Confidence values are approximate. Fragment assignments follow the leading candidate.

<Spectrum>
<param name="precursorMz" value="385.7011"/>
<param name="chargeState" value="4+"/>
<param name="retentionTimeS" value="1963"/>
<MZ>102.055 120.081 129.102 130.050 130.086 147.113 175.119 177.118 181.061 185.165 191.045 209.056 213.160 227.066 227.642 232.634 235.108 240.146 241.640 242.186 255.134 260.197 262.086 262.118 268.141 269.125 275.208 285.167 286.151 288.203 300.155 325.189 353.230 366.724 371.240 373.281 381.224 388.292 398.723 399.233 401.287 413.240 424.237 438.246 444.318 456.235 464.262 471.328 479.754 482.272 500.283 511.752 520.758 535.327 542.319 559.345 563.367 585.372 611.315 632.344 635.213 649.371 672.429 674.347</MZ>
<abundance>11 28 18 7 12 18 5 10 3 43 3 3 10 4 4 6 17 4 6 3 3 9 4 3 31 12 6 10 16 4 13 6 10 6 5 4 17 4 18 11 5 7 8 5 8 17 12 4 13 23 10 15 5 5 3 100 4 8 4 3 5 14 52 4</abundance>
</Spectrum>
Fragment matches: y_1 +K (147.113); y_2 +K (275.208); y_3 +L (388.292); y_4 +M(+15.99) (535.327); y_5 +N (649.371); y_5(2+) (325.189); y_6(2+) +F (398.723); y_7(2+) +D (456.235); y_8(2+) +E (520.758); b_2 +ER (286.151); b_3 +I (399.233); b_4 +T (500.283); y_1-H2O (129.102); y_1-NH3 (130.086); y_4-CH4SO (471.328); y_5-CH4SO (585.372); y_5-NH3 (632.344); y_6-CH4SO(2+) (366.724); y_7-CH4SO(2+) (424.237); y_8-H2O(2+) (511.752); b_2-H2O (268.141); b_2-NH3 (269.125); b_3-H2O (381.224); b_4-H2O (482.272); b_4-H2O(2+) (241.640); b_5-H2O (611.315); a_1 (102.055); a_3 (371.240); internal LK (242.186); internal NM(+15.99) (262.086); internal FN (262.118); Imm-F (120.081)
Sequence: ERITEDFNM(+15.99)LKK [99%]
Mods: oxidation on M9
Formula: C66H110N18O22S
Theoretical neutral mass: 1538.7763 Da
Error: -0.6 ppm
Backbone bonds with an ion: 10 of 11
Protein: Mitotic chromosome and X-chromosome-associated protein mix-1 (mix-1, Q09591)
Residues: 1021-1032

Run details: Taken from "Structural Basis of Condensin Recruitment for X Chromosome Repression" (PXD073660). The analysed material came from Caenorhabditis elegans. The sample: treatment: BS3 cross-linking; dose: 0.5 mM BS3; extract: in-gel trypsin digest of cross-linked bands. Digestion protease: trypsin. Spectra from Orbitrap Ascend.